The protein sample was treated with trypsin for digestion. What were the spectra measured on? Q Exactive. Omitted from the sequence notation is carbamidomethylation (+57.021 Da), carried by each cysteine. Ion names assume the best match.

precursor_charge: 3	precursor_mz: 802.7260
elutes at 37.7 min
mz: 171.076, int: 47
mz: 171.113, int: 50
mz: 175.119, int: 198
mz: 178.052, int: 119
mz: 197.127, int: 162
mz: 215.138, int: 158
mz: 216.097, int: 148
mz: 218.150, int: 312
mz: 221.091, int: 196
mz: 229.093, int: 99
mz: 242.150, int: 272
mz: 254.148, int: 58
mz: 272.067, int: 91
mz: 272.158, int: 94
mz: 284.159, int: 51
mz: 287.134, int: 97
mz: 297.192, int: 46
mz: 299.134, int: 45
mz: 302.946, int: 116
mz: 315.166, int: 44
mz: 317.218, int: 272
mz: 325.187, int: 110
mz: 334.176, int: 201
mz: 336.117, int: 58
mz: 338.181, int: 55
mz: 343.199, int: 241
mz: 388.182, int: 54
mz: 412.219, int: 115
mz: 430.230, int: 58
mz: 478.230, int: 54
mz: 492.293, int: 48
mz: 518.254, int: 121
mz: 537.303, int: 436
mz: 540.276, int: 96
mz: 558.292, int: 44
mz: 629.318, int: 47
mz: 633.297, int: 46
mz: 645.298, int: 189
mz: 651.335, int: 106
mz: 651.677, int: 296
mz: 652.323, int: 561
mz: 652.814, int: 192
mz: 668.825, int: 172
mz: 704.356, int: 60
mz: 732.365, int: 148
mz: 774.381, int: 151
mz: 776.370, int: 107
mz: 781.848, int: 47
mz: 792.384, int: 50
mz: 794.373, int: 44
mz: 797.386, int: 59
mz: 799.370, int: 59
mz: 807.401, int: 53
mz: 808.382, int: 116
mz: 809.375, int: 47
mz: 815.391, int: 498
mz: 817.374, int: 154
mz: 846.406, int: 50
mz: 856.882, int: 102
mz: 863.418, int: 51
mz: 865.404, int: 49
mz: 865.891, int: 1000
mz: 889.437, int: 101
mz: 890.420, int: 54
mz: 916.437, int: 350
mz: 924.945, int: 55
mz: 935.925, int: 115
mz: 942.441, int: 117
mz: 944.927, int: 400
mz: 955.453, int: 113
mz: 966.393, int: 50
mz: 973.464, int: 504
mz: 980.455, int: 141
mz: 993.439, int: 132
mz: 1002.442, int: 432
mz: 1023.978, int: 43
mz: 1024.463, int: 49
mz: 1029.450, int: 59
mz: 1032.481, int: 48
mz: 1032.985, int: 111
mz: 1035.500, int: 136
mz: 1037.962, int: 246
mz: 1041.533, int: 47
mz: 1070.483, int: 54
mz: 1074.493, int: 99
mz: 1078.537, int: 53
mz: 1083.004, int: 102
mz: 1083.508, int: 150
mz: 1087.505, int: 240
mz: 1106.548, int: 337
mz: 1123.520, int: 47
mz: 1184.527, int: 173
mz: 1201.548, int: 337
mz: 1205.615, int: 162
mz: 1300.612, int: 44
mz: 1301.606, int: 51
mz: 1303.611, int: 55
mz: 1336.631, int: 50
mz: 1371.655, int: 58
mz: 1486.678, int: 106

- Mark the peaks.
  * 218.15 = y2
* 317.22 = y3
* 537.30 = y5
* 652.32 = y6
* 815.39 = y7
* 916.44 = y8
* 973.46 = y9
* 1087.51 = y10
* 1201.55 = y11
* 1300.61 = y12
* 1371.66 = y13
* 1486.68 = y14
* 889.44 = y16²⁺
* 924.95 = y17²⁺
* 1032.48 = y19²⁺
* 1083.00 = y20²⁺
* 242.15 = b3
* 343.20 = b4
* 430.23 = b5
* 558.29 = b6
* 629.32 = b7
* 792.38 = b8
* 1035.50 = b10
* 518.25 = b10²⁺
* 1106.55 = b11
* 1205.62 = b12
* 797.39 = y7-H2O
* 955.45 = y9-H2O
* 478.23 = y9-H2O²⁺
* 1070.48 = y10-NH3
* 1184.53 = y11-NH3
* 799.37 = y15-NH3²⁺
* 980.46 = y18-NH3²⁺
* 1023.98 = y19-NH3²⁺
* 1074.49 = y20-NH3²⁺
* 325.19 = b4-H2O
* 412.22 = b5-H2O
* 540.28 = b6-H2O
* 774.38 = b8-H2O
* 651.34 = b13-H2O²⁺
* 171.11 = int. GL
* 197.13 = int. LT-H2O
* 215.14 = int. LT
* 216.10 = int. SQ
* 221.09 = int. GY
* 229.09 = int. NN
* 254.15 = int. GLT-H2O
* 272.16 = int. GLT
* 287.13 = int. SQA
* 315.17 = int. KDA
* 334.18 = int. YVA
* 336.12 = int. YDG
* 388.18 = int. TSQA
* 1032.99 = y19²⁺ iso1
* 1083.51 = y20²⁺ iso1
* 1301.61 = y12 iso1

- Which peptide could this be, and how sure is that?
  AGLTSQAYKDAVNNGTYDGYVAK
Probability: 99%

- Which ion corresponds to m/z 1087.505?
  m/z: 1087.505 | Ion: y10 | Description: the last 10 residues (NGTYDGYVAK), charge 1+